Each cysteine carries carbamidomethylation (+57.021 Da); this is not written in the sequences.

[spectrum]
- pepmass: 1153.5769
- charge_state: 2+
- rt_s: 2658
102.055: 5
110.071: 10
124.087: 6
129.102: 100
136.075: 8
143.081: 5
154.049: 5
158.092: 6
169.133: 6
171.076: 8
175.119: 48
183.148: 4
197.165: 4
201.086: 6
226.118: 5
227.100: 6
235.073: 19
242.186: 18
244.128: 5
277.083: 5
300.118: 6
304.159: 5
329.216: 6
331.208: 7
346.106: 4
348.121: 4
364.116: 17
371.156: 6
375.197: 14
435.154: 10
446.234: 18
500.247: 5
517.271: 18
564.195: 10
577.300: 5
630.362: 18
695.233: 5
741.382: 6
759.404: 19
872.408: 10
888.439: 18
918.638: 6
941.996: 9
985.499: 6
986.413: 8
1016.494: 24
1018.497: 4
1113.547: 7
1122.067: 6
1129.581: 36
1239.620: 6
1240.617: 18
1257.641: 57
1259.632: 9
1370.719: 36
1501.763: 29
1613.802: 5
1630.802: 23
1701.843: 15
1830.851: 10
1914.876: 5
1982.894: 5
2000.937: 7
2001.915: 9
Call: LKSM[Oxidation]EAEMIQLQEELAAAER
ID confidence: near certain
Could also be: none found
Mods: oxidation on M4 | Intensity explained: 61% | Protein: Myosin-9 (Myh9, Q8VDD5) | Residues: 1675-1694 | Observed mass: 2305.139 Da | Order taken from the database: L1-K2, M4-E5, E14-L15
Interpreted peaks: {"y(1)": 175.119, "y(2)": 304.159, "y(3)": 375.197, "y(4)": 446.234, "y(5)": 517.271, "y(7)": 759.404, "y(8)": 888.439, "y(9)": 1016.494, "y(10)": 1129.581, "y(11)": 1257.641, "y(12)": 1370.719, "y(13)": 1501.763, "y(14)": 1630.802, "y(15)": 1701.843, "b(2)": 242.186, "b(3)": 329.216, "y(1)-NH3": 158.092, "y(5)-NH3": 500.247, "y(7)-H2O": 741.382, "y(11)-H2O": 1239.620, "y(11)-NH3": 1240.617, "b(9)-CH4SO": 985.499, "internal AA": 143.081, "internal EA": 201.086, "internal SM[Oxidation]": 235.073, "internal M[Oxidation]E": 277.083, "internal SM[Oxidation]E-H2O": 346.106, "internal M[Oxidation]EA": 348.121, "internal SM[Oxidation]E": 364.116, "internal SM[Oxidation]EA": 435.154, "immonium E": 102.055}

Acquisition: The material is from Mus musculus. For digestion, trypsin was used. Instrument: Q Exactive HF, HCD.